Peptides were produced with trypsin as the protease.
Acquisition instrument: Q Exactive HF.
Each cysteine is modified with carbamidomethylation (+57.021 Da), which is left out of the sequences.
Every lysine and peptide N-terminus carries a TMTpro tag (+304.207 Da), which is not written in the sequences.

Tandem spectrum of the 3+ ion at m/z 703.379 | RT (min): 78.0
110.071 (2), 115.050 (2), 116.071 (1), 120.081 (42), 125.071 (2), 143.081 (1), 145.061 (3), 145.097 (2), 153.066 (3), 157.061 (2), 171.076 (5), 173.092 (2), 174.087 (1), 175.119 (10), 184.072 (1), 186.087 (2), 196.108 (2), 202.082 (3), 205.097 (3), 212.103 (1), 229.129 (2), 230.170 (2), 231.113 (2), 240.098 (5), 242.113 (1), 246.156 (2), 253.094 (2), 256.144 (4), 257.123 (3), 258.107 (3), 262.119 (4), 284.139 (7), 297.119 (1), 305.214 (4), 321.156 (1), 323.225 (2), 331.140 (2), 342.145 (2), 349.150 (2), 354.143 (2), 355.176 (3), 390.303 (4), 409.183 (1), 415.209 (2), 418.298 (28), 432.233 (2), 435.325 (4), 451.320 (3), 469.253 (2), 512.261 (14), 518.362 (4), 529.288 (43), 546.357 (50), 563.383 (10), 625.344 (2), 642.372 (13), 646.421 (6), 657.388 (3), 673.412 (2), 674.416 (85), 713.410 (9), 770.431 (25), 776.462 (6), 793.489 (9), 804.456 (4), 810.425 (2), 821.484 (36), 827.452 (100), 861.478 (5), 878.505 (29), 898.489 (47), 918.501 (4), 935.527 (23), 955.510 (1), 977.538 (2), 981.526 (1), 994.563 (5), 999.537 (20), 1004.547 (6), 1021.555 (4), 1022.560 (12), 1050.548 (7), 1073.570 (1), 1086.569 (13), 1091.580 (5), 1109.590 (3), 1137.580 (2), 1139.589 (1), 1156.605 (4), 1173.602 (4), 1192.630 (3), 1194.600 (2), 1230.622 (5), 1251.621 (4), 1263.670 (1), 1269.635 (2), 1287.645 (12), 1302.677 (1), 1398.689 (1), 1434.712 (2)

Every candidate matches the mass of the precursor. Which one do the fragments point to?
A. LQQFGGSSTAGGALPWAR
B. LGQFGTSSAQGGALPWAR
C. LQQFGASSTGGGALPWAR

Best fit: A
The b and y ions that match come to 23 for A, 10 for B and 16 for C.

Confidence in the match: firm, 99%
Ion assignments: 115.050 [internal-GG] | 120.081 [imm. F] | 145.061 [internal-GS] | 145.097 [internal-TA-CO] | 173.092 [internal-TA] | 175.119 [y1] | 184.072 [internal-GGS-H2O] | 186.087 [internal-AGG] | 202.082 [internal-GGS] | 205.097 [internal-FG] | 229.129 [y2-NH3] | 246.156 [y2] | 256.144 [internal-PW-CO] | 257.123 [internal-QQ] | 262.119 [internal-FGG] | 284.139 [internal-PW] | 305.214 [intact tag] | 349.150 [internal-FGGS] | 355.176 [internal-PWA] | 390.303 [a1] | 415.209 [y3-NH3] | 418.298 [b1] | 432.233 [y3] | 512.261 [y4-NH3] | 518.362 [a2] | 529.288 [y4] | 546.357 [b2] | 625.344 [y5-NH3] | 642.372 [y5] | 646.421 [a3] | 657.388 [b3-NH3] | 674.416 [b3] | 713.410 [y6] | 770.431 [y7] | 793.489 [a4] | 804.456 [b4-NH3] | 810.425 [y8-NH3] | 821.484 [b4] | 827.452 [y8] | 861.478 [b5-NH3] | 878.505 [b5] | 898.489 [y9] | 918.501 [b6-NH3] | 935.527 [b6] | 981.526 [y10-H2O] | 994.563 [a7] | 999.537 [y10] | 1004.547 [b7-H2O] | 1022.560 [b7] | 1086.569 [y11] | 1091.580 [b8-H2O] | 1109.590 [b8] | 1173.602 [y12] | 1192.630 [b9-H2O] | 1230.622 [y13] | 1263.670 [b10-H2O] | 1269.635 [y14-H2O] | 1287.645 [y14] | 1434.712 [y15]